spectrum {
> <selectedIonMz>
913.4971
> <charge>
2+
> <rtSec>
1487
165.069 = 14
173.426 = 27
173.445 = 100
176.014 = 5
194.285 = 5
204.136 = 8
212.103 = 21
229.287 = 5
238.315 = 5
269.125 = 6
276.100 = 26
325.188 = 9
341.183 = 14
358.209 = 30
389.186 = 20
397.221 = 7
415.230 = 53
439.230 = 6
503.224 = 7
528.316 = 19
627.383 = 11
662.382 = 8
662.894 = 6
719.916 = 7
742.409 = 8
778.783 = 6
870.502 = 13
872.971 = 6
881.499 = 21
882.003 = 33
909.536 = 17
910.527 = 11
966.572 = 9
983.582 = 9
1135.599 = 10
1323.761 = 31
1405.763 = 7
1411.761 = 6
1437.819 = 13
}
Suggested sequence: M(+15.99)QINPDKIKDVIGPGGK (confidence 99%)
PTMs: oxidation on M1
Elemental formula: C79H136N22O25S
Theoretical neutral mass: 1824.9768 Da
Matched intensity: 61%
Backbone bonds with an ion: 11 of 16
From protein: Polyribonucleotide nucleotidyltransferase (pnp, Q18BI4)
Location: 560-576
Taxon: Clostridioides difficile
Ions assigned:
m/z 204.136: y2
m/z 358.209: y4
m/z 415.230: y5
m/z 528.316: y6
m/z 627.383: y7
m/z 742.409: y8
m/z 870.502: y9
m/z 983.582: y10
m/z 1323.761: y13
m/z 662.382: y13^2
m/z 1437.819: y14
m/z 276.100: b2
m/z 389.186: b3
m/z 503.224: b4
m/z 1411.761: b12
m/z 341.183: y4-NH3
m/z 966.572: y10-NH3
m/z 212.103: b2-CH4SO
m/z 325.188: b3-CH4SO
m/z 439.230: b4-CH4SO
m/z 881.499: p-CH4SO^2
m/z 269.125: int. GPGG
m/z 882.003: p-CH4SO^2 isotope

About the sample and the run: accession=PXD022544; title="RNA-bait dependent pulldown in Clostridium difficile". Source species: Clostridioides difficile 630. Sample details: strain: 630; material: cell lysate; extract: RNA-bait pull-down eluate (streptavidin beads). Enzymatic digestion was performed using trypsin. Precursors were fragmented using HCD; instrument: Orbitrap Fusion.